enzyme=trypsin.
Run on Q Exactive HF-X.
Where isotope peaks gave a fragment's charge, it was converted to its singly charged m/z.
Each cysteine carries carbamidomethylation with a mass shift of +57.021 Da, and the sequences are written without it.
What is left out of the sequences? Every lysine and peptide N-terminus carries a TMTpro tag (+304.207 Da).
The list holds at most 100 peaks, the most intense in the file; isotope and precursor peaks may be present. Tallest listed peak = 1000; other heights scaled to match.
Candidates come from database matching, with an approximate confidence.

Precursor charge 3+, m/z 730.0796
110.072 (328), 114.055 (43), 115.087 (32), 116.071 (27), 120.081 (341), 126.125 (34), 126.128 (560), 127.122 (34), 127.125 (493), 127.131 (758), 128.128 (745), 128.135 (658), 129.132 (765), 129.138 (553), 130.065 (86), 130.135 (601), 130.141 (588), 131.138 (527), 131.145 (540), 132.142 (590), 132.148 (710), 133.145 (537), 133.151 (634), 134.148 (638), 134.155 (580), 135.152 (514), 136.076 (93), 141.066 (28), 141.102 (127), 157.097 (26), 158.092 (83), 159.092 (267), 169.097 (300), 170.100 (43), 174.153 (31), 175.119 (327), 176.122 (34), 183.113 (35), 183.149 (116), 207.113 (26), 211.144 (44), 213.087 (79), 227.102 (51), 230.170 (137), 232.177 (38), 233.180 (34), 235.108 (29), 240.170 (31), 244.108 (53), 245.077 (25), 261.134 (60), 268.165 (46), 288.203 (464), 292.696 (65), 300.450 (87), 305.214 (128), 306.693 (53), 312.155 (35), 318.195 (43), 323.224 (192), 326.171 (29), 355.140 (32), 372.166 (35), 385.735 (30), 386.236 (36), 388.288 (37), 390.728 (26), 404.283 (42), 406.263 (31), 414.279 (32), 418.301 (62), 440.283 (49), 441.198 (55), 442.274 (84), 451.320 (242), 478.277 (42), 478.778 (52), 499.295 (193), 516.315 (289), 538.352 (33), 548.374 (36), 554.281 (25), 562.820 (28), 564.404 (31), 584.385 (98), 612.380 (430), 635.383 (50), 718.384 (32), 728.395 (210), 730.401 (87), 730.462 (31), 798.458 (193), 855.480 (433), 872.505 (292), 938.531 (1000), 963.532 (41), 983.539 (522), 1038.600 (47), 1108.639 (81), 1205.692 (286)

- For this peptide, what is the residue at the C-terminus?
  The residue is arginine (R).

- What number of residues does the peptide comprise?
  Its length is 17 residues.

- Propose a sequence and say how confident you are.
  HGLWGQPAVPLPDVELR (0.99)

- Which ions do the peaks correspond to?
  * 110.072 = immonium H
* 126.125 = reporter
* 126.128 = reporter
* 127.122 = reporter
* 127.125 = reporter
* 127.131 = reporter
* 128.128 = reporter
* 128.135 = reporter
* 129.132 = reporter
* 129.138 = reporter
* 130.135 = reporter
* 130.141 = reporter
* 131.138 = reporter
* 131.145 = reporter
* 132.142 = reporter
* 132.148 = reporter
* 133.145 = reporter
* 133.151 = reporter
* 134.148 = reporter
* 134.155 = reporter
* 135.152 = reporter
* 141.102 = internal PA-CO
* 158.092 = y1-NH3
* 159.092 = immonium W
* 169.097 = internal PA
* 170.100 = internal PA 13C
* 175.119 = y1
* 176.122 = y1 13C
* 183.149 = internal PL-CO
* 211.144 = internal PL
* 213.087 = internal PD
* 244.108 = internal WG
* 268.165 = internal PAV
* 288.203 = y2
* 305.214 = whole tag
* 306.693 = b3++
* 312.155 = internal PDV
* 326.171 = internal LPD
* 372.166 = internal WGQ
* 390.728 = b4-H2O++
* 414.279 = a1
* 441.198 = internal PDVE
* 442.274 = b1
* 499.295 = b2
* 516.315 = y4
* 554.281 = internal PDVEL
* 584.385 = a3
* 612.380 = b3
* 728.395 = y6
* 798.458 = b4
* 855.480 = b5
* 938.531 = y8
* 983.539 = b6
* 1108.639 = y10
* 1205.692 = y11